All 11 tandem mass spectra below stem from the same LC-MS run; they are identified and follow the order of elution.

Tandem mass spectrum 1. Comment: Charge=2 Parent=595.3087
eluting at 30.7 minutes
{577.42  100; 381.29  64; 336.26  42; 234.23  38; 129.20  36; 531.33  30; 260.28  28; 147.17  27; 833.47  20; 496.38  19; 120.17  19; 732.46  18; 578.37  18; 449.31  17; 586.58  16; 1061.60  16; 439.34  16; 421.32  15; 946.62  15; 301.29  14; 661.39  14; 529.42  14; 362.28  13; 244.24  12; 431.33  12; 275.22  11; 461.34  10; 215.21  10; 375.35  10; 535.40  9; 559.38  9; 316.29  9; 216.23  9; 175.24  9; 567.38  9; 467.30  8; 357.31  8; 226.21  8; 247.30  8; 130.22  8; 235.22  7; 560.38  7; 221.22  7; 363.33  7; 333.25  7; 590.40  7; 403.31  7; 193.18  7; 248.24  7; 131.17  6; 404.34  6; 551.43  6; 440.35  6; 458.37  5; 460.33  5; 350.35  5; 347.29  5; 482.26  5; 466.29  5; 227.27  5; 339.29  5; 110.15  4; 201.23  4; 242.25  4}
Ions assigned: 175.24: y1 +R | 404.34: y3 +QT | 461.34: y4 +G | 590.40: y5 +E | 661.39: y6 +A | 732.46: y7 +A | 833.47: y8 +T | 946.62: y9 +L | 1061.60: y10 +D | 531.33: y10^2 | 244.24: b2 +KD | 357.31: b3 +L | 458.37: b4 +T | 529.42: b5 +A | 226.21: b2-H2O | 339.29: b3-H2O | 586.58: precursor-H2O^2
Call: KDLTAAEGQTR
Reliability: 0.99
Molecular formula: C48H84N16O19; Matched intensity: 23%; Bonds covered: 9 of 10; Stretches of unproven order: Q9-T10

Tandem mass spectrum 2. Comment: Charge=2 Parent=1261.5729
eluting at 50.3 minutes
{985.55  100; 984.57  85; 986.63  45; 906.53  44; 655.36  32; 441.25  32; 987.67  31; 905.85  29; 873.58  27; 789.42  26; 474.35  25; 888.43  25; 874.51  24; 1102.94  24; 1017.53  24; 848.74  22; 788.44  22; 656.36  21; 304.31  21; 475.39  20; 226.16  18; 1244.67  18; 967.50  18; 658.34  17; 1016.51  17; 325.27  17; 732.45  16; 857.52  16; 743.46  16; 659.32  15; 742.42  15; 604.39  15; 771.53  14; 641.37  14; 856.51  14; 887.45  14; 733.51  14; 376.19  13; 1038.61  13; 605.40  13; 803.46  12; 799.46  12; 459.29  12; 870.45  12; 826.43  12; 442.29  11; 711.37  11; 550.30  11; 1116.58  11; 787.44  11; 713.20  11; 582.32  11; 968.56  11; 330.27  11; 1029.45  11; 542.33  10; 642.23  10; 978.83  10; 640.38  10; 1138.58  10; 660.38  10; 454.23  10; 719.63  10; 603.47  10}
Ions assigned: 550.30: y5 | 713.20: y6 +Y | 304.31: b2 +RF | 441.25: b3 +H | 542.33: b4 +T | 655.36: b5 +L | 742.42: b6 +S | 799.46: b7 +G | 856.51: b8 +G | 984.57: b9 +K | 967.50: b9-NH3 | 771.53: a7 | 442.29: b3 13C | 968.56: b9-NH3 13C
Call: RFHTLSGGKPQVEGAEDYTEADD
Reliability: 0.99
Molecular formula: C107H160N30O41; Matched intensity: 24%; Bonds covered: 10 of 22; Stretches of unproven order: R1-F2, P10-D17, T19-D23

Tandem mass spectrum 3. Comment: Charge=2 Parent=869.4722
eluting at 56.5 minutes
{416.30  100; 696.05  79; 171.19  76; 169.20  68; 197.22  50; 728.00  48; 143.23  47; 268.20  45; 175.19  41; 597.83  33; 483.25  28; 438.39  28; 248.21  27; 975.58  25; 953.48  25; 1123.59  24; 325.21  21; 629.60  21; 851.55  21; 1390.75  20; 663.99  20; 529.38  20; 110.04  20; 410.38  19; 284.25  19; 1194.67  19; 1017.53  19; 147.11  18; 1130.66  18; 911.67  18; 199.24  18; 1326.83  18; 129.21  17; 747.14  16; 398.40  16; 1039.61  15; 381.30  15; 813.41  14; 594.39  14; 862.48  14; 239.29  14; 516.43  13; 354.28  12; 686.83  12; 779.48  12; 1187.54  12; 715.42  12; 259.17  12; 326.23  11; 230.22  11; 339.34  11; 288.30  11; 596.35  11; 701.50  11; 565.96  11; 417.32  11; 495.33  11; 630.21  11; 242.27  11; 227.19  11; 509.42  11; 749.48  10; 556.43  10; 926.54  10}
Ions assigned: 147.11: y1 +K | 248.21: y2 +T | 416.30: y4 +PA | 529.38: y5 +L | 813.41: y7 +HM[Oxidation] | 1017.53: y9 +GM[Oxidation] | 509.42: y9^2 | 1130.66: y10 +L | 565.96: y10^2 | 1187.54: y11 +G | 594.39: y11^2 | 728.00: y14^2 +PVA | 171.19: b2 +AV | 284.25: b3 +I | 381.30: b4 +P | 129.21: y1-H2O | 230.22: y2-H2O | 143.23: a2 | 110.04: Imm-H | 417.32: y4 13C
Call: AVIPVAGLGM[Oxidation]HM[Oxidation]LPATK
Reliability: 0.99
Molecular formula: C77H132N20O21S2; Matched intensity: 36%; Bonds covered: 11 of 16; Stretches of unproven order: A1-V2, V5-A6, G9-M10, H11-M12, P14-A15

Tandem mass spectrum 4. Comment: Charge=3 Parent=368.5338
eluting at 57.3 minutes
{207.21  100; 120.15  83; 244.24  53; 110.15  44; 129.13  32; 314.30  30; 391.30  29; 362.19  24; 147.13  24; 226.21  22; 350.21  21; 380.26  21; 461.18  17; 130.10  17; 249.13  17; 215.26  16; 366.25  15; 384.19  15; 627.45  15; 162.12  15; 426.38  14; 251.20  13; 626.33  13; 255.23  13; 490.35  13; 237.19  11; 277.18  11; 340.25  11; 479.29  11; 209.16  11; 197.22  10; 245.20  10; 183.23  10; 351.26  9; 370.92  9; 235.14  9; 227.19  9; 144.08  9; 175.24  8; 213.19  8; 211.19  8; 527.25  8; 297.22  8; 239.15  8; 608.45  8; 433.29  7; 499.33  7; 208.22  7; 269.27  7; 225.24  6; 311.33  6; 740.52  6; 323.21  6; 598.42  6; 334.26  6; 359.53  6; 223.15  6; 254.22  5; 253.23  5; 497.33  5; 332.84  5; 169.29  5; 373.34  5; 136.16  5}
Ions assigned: 147.13: y1 +K | 244.24: y2 +P | 391.30: y3 +F | 490.35: y4 +V | 627.45: y5 +H | 314.30: y5^2 | 740.52: y6 +L | 370.92: y6^2 | 235.14: b2 +SF | 239.15: b4^2 +EL | 479.29: b8^2 | 129.13: y1-H2O | 226.21: y2-H2O | 373.34: y3-H2O | 207.21: a2 | 110.15: Imm-H | 120.15: Imm-F
Call: SFELHVFPK
Reliability: 0.99
Molecular formula: C54H78N12O13; Matched intensity: 51%; Bonds covered: 7 of 8; Stretches of unproven order: S1-F2

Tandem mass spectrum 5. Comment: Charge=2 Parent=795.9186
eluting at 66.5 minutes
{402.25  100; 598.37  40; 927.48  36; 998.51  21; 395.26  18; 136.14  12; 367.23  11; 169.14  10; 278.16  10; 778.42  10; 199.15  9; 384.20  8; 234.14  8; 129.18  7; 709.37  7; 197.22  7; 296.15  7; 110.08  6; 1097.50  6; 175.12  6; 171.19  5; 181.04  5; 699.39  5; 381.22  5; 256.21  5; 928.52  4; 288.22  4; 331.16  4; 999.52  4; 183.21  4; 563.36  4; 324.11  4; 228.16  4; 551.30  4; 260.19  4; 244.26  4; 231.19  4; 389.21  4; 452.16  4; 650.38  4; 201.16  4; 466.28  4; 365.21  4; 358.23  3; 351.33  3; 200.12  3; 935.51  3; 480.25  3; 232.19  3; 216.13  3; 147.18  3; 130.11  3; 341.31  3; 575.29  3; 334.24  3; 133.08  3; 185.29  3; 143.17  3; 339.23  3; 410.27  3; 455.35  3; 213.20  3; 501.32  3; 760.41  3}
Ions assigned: 175.12: y1 +R | 288.22: y2 +I | 927.48: y9 | 998.51: y10 +A | 1097.50: y11 +V | 171.19: b2 +IG | 334.24: b3 +Y | 143.17: a2 | 136.14: Imm-Y | 928.52: y9 13C | 999.52: y10 13C
Call: IGYC[Carbamidomethyl]VAPAAISAEIR
Reliability: 0.99
Molecular formula: C70H115N19O21S; Matched intensity: 21%; Bonds covered: 7 of 14; Stretches of unproven order: I1-G2, P7-E13

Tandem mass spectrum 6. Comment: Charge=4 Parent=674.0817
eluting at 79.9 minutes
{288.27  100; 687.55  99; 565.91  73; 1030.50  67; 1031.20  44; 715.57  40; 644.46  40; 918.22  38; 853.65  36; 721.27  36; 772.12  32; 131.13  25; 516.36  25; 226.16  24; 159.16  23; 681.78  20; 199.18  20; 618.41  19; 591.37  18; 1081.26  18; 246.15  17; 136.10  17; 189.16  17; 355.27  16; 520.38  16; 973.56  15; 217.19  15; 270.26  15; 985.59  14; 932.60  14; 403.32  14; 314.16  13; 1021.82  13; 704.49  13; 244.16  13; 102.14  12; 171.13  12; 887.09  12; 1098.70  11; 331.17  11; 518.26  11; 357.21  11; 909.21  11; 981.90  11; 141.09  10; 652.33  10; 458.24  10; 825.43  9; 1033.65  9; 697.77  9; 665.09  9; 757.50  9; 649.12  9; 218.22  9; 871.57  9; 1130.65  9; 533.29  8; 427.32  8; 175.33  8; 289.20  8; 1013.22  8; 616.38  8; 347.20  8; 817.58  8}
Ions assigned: 175.33: y1 +R | 288.27: y2 +L | 403.32: y3 +D | 516.36: y4 +L | 644.46: y5 +Q | 757.50: y6 +L | 871.57: y7 +N | 985.59: y8 +N | 1098.70: y9 +L | 618.41: y10^2 +H | 715.57: y12^2 +GH | 772.12: y13^2 +I | 853.65: y14^2 +Y | 918.22: y15^2 +E | 1030.50: y17^2 +PQ | 1081.26: y18^2 +T | 159.16: b2 +AS | 533.29: b5 +ENM | 909.21: y15-H2O^2 | 141.09: b2-H2O | 616.38: b6-H2O | 652.33: b12-H2O^2 | 131.13: a2 | 270.26: y2-H2O or b3-H2O | 136.10: Imm-Y
Call: ASENMTPQEYIGHHLNNLQLDLR
Reliability: 0.99
Molecular formula: C115H181N35O38S; Matched intensity: 47%; Bonds covered: 17 of 22; Stretches of unproven order: A1-S2, E3-M5, P7-Q8, G12-H13

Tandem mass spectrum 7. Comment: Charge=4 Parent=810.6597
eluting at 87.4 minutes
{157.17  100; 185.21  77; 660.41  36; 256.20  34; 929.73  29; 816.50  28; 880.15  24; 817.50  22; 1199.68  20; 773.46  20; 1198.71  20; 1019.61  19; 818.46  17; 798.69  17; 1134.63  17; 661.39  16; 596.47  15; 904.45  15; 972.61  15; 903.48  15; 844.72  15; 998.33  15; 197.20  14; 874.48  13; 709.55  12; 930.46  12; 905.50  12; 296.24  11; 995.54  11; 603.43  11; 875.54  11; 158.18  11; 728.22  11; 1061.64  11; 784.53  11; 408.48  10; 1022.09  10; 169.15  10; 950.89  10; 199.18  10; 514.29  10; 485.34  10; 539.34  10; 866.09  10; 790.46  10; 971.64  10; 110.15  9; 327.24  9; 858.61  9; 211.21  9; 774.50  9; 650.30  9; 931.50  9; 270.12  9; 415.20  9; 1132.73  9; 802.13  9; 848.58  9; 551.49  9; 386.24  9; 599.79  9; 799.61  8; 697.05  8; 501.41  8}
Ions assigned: 603.43: y5 | 660.41: y6 +G | 773.46: y7 +I | 874.48: y8 +T | 551.49: y10^2 +NL | 1198.71: y11 +P | 185.21: b2 +AL | 256.20: b3 +A | 327.24: b4 +A | 157.17: a2 | 110.15: Imm-H | 661.39: y6 13C | 774.50: y7 13C
Call: ALAAGADVVHFDVM[Oxidation]DNHYVPNLTIGPM[Oxidation]VLK
Reliability: 0.90
Molecular formula: C145H227N37O43S2; Matched intensity: 36%; Bonds covered: 9 of 29; Stretches of unproven order: A1-L2, G5-V19, N21-L22, P26-K30

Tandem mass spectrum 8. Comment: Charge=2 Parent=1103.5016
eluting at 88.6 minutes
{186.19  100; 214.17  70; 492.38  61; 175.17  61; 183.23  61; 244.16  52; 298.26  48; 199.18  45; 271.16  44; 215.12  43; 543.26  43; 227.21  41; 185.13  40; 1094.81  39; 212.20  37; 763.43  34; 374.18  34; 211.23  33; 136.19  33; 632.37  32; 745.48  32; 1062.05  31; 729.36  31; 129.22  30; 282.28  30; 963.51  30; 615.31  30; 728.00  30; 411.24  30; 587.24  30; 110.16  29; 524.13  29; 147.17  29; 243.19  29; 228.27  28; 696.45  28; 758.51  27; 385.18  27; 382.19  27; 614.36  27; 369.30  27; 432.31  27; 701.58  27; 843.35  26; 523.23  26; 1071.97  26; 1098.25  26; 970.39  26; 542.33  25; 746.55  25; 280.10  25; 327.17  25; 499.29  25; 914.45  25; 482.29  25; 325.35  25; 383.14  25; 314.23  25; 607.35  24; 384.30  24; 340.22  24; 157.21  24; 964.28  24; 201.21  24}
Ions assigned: 175.17: y1 +R | 492.38: y4 +GME | 696.45: y6 +GM[Oxidation] | 843.35: y7 +F | 914.45: y8 +A | 214.17: b2 +NV | 271.16: b3 +G | 499.29: b5 +ID | 157.21: y1-H2O | 482.29: b5-NH3 | 186.19: a2 | 243.19: a3 | 1094.81: precursor-H2O^2 | 136.19: Imm-Y
Call: NVGIDPEIYSGFAFGM[Oxidation]GMER
Reliability: 0.85
Close rivals: NVGIDPEIYSGFAFGMGM[Oxidation]ER (0.05)
Molecular formula: C97H144N24O31S2; Matched intensity: 28%; Bonds covered: 8 of 19; Stretches of unproven order: N1-V2, I4-D5, P6-F12, G15-M16, G17-E19

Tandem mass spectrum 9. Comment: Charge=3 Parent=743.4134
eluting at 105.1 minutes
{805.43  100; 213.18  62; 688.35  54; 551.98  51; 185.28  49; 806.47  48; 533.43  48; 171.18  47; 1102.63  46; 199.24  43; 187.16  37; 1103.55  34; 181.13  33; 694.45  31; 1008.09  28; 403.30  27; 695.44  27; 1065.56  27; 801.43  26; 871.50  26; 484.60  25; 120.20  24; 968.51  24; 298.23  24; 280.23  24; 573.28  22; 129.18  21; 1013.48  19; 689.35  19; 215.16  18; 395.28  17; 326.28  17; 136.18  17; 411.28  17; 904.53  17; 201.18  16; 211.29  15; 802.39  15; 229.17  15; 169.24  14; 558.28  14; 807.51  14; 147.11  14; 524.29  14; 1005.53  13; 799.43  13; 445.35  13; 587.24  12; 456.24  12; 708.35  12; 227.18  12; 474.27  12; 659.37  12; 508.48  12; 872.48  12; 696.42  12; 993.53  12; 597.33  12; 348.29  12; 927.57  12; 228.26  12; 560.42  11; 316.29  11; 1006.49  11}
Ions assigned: 147.11: y1 +K | 395.28: y3 +FT | 508.48: y4 +L | 708.35: y6 +AE | 805.43: y7 +P | 403.30: y7^2 | 904.53: y8 +V | 1005.53: y9 +T | 1102.63: y10 +P | 551.98: y10^2 | 1065.56: y20^2 | 213.18: b2 +VL | 326.28: b3 +L | 799.43: b8 | 1013.48: b10 +VD | 129.18: y1-H2O | 185.28: a2 | 298.23: a3 | 120.20: Imm-F | 806.47: y7 13C | 1103.55: y10 13C
Call: VLLPMSSAVDIPTVPAELFTK
Reliability: 0.99
Molecular formula: C103H170N22O30S; Matched intensity: 43%; Bonds covered: 13 of 20; Stretches of unproven order: P4-A8, V9-D10, A16-E17, F19-T20

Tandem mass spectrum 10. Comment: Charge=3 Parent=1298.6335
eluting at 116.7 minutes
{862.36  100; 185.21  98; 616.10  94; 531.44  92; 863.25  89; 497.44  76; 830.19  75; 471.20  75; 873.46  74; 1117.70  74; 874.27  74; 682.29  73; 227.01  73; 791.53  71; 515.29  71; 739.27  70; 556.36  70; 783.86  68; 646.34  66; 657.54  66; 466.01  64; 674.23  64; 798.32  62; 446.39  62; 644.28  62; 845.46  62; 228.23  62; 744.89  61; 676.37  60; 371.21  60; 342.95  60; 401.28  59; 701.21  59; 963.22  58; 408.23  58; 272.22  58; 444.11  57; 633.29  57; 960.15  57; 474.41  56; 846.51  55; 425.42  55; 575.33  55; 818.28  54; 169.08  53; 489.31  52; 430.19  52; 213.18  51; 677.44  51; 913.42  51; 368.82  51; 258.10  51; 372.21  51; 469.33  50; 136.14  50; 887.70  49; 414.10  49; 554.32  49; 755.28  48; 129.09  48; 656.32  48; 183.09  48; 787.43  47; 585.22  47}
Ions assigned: 446.39: y3 +WLK | 575.33: y4 +E | 676.37: y5 +T | 791.53: y6 +D | 1117.70: y10 | 213.18: b2 +VI | 185.21: a2 | 136.14: Imm-Y
Call: VIC[Carbamidomethyl]GITADTIMLQPFPEYNAAQVDEAALADTEWLK
Reliability: 0.90
Molecular formula: C174H269N41O56S2; Matched intensity: 13%; Bonds covered: 6 of 34; Stretches of unproven order: V1-I2, C3-E25, A26-A29, W33-K35

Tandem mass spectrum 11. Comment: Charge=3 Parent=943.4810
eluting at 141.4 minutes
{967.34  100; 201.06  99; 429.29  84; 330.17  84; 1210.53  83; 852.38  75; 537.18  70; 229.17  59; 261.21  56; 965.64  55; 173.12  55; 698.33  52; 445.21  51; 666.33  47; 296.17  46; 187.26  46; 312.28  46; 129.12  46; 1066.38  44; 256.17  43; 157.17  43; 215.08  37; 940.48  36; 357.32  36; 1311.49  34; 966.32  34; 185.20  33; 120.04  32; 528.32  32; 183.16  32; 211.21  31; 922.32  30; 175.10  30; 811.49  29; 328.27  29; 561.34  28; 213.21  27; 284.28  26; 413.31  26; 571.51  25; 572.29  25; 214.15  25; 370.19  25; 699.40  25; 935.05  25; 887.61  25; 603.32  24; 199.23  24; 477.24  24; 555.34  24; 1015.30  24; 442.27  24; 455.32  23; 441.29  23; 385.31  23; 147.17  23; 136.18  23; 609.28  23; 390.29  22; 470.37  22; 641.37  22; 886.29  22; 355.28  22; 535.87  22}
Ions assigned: 175.10: y1 +R | 561.34: y4 +C[Carbamidomethyl]LI | 698.33: y5 +H | 811.49: y6 +I | 940.48: y7 +E | 887.61: y15^2 | 965.64: y17^2 +GV | 1015.30: y18^2 +V | 157.17: b2 +GV | 256.17: b3 +V | 385.31: b4 +E | 1066.38: b21^2 | 555.34: b6-H2O | 129.12: a2 | 699.40: y5 13C
Call: GVVETSLNVGVVTM[Oxidation]SDANVEIHC[Carbamidomethyl]LIR
Reliability: 0.90
Molecular formula: C119H202N34O41S2; Matched intensity: 22%; Bonds covered: 11 of 25; Stretches of unproven order: G1-V2, T5-N8, G10-V11, V12-V19, C23-I25

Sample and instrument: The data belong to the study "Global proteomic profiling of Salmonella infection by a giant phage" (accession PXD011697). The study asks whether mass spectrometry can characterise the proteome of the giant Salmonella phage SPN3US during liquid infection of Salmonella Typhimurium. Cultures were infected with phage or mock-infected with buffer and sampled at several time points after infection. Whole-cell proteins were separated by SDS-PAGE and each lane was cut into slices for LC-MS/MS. Peptides were produced with trypsin as the protease. MS/MS acquired on Orbitrap Fusion Lumos. Fragments were measured at unit resolution, so match them within 0.5 m/z.